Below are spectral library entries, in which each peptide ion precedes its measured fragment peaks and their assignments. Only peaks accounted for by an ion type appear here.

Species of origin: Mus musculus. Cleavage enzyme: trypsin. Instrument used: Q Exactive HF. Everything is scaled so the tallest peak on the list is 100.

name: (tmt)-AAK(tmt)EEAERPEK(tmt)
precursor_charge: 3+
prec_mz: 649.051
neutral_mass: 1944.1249
moz: [230.171, 273.213, 301.207, 344.249, 372.245, 376.276, 379.740, 479.780, 494.298, 505.319, 529.818, 544.302, 594.338, 602.372, 643.374, 663.876, 729.504, 741.448, 785.436, 858.546, 987.589, 1087.594, 1187.666]
intensity: [100, 8, 9, 3, 6, 24, 6, 13, 6, 3, 5, 6, 3, 28, 8, 3, 4, 5, 3, 5, 4, 3, 3]
assignment: ["intact tag", "a_1", "b_1", "a_2", "b_2", "y_1", "y_4^2", "y_6^2", "b_5^2", "y_2", "b_6^2", "y_7^2", "b_7^2", "y_3", "precursor-NH3^3", "b_8-NH3^2", "b_3", "y_4-NH3", "b_10^2", "b_4", "b_5", "y_7", "b_7"]
Conf.: 0.99

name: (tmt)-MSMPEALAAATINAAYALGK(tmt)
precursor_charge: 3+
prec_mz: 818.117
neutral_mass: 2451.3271
moz: [136.076, 143.082, 155.082, 173.092, 185.129, 186.088, 187.144, 197.129, 199.108, 215.139, 226.119, 227.103, 228.134, 230.170, 235.108, 244.130, 257.125, 298.140, 299.171, 361.211, 376.276, 400.219, 433.298, 448.243, 546.382, 551.289, 561.273, 579.284, 617.419, 780.483, 805.379, 848.422, 851.520, 858.404, 876.416, 922.555, 989.501, 1036.600, 1060.538, 1131.576, 1202.612, 1285.650]
intensity: [17, 7, 6, 5, 6, 10, 9, 6, 6, 7, 10, 14, 6, 61, 5, 4, 7, 8, 5, 8, 33, 4, 83, 18, 41, 7, 5, 51, 39, 26, 47, 9, 17, 5, 100, 6, 30, 12, 24, 11, 8, 8]
assignment: ["Imm-Y", "AA internal", "AT-H2O internal", "AT internal", "AL internal", "NA internal", "TI-CO internal", "TI-H2O internal", "PE-CO internal", "TI internal", "AAT-H2O internal", "PE internal", "IN internal", "intact tag", "AY internal", "AAT internal", "NAA internal", "PEA internal", "INA internal", "b_1", "y_1", "ATIN internal", "y_2", "b_2", "y_3", "a_3", "b_3-H2O", "b_3", "y_4", "y_5", "b_5", "a_6", "y_6", "b_6-H2O", "b_6", "y_7", "b_7", "y_8", "b_8", "b_9", "b_10", "b_11-H2O"]
Conf.: 0.99

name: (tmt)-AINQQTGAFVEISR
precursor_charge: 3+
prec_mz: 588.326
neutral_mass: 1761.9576
moz: [120.081, 158.093, 159.077, 175.119, 201.123, 212.103, 219.149, 229.118, 230.114, 230.170, 245.124, 247.144, 262.151, 273.212, 276.134, 301.207, 375.235, 376.187, 386.296, 414.291, 500.339, 504.278, 528.334, 603.346, 628.399, 639.366, 656.393, 750.415, 821.452, 878.473, 979.521]
intensity: [52, 14, 9, 46, 7, 10, 11, 8, 8, 100, 14, 9, 7, 17, 9, 61, 17, 6, 14, 57, 8, 22, 54, 22, 9, 6, 19, 25, 8, 25, 14]
assignment: ["Imm-F", "y_1-NH3", "TG internal", "y_1", "IS internal", "QT-H2O internal", "FV-CO internal", "VE internal", "QT internal", "intact tag", "y_2-NH3", "FV internal", "y_2", "a_1", "GAF internal", "b_1", "y_3", "FVE internal", "a_2", "b_2", "a_3", "y_4", "b_3", "y_5", "a_4", "b_4-NH3", "b_4", "y_6", "y_7", "y_8", "y_9"]
Conf.: 0.99

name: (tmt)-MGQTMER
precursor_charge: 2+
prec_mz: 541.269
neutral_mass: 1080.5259
moz: [157.109, 158.093, 175.119, 230.171, 287.135, 304.162, 333.216, 361.211, 418.176, 418.233, 435.203, 518.297, 519.225, 536.251, 546.292, 619.344, 629.329, 647.339, 721.331, 750.384, 778.380]
intensity: [3, 34, 74, 100, 16, 4, 7, 14, 8, 16, 4, 11, 3, 6, 40, 15, 10, 35, 14, 9, 8]
assignment: ["y_1-H2O", "y_1-NH3", "y_1", "intact tag", "y_2-NH3", "y_2", "a_1", "b_1", "y_3-NH3", "b_2", "y_3", "a_3", "y_4-NH3", "y_4", "b_3", "a_4", "b_4-H2O", "b_4", "y_6", "a_5", "b_5"]
Conf.: 0.99

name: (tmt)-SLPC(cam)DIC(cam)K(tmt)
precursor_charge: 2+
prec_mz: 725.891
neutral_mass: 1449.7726
moz: [133.043, 230.095, 230.170, 258.090, 276.064, 289.206, 317.201, 373.117, 376.275, 389.148, 402.290, 412.275, 430.285, 486.200, 536.305, 649.389, 764.415, 802.395, 915.478, 924.446, 1021.498, 1134.582]
intensity: [2, 3, 100, 5, 3, 19, 68, 19, 28, 2, 25, 5, 27, 6, 24, 21, 7, 23, 2, 6, 27, 3]
assignment: ["Imm-C(cam)", "PC(cam)-CO internal", "intact tag", "PC(cam) internal", "C(cam)D internal", "a_1", "b_1", "PC(cam)D internal", "y_1", "C(cam)DI internal", "a_2", "b_2-H2O", "b_2", "LPC(cam)D internal", "y_2", "y_3", "y_4", "b_5", "b_6", "y_5", "y_6", "y_7"]
Conf.: 0.99

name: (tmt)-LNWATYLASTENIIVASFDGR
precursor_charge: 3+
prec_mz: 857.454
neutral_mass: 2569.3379
moz: [120.081, 136.076, 158.092, 159.092, 175.119, 200.139, 203.103, 213.159, 215.114, 226.082, 228.134, 230.170, 231.098, 232.140, 237.123, 244.093, 249.159, 265.118, 277.154, 315.259, 330.141, 341.218, 343.254, 345.140, 347.168, 350.134, 421.171, 457.297, 480.761, 581.268, 615.382, 643.376, 652.305, 714.414, 751.373, 787.466, 797.451, 815.461, 864.457, 950.530, 960.514, 977.541, 978.525, 1091.610, 1162.642, 1249.676]
intensity: [18, 100, 15, 6, 13, 7, 5, 5, 11, 7, 9, 29, 7, 78, 4, 8, 4, 5, 6, 7, 8, 4, 13, 4, 7, 5, 4, 20, 25, 15, 14, 32, 24, 36, 30, 5, 59, 60, 31, 11, 17, 7, 49, 19, 10, 4]
assignment: ["Imm-F", "Imm-Y", "y_1-NH3", "Imm-W", "y_1", "NI-CO internal", "TE-CO internal", "IV internal", "y_2-NH3", "EN-H2O internal", "NI internal", "intact tag", "TE internal", "y_2", "TY-CO internal", "EN internal", "YL-CO internal", "TY internal", "YL internal", "a_1", "y_3-NH3", "NII internal", "b_1", "TEN internal", "y_3", "SFD internal", "ASFD internal", "b_2", "y_9-NH3^2", "y_5", "a_3", "b_3", "y_6", "b_4", "y_7", "a_5", "b_5-H2O", "b_5", "y_8", "a_6", "b_6-H2O", "y_9", "b_6", "b_7", "b_8", "b_9"]
Conf.: 0.99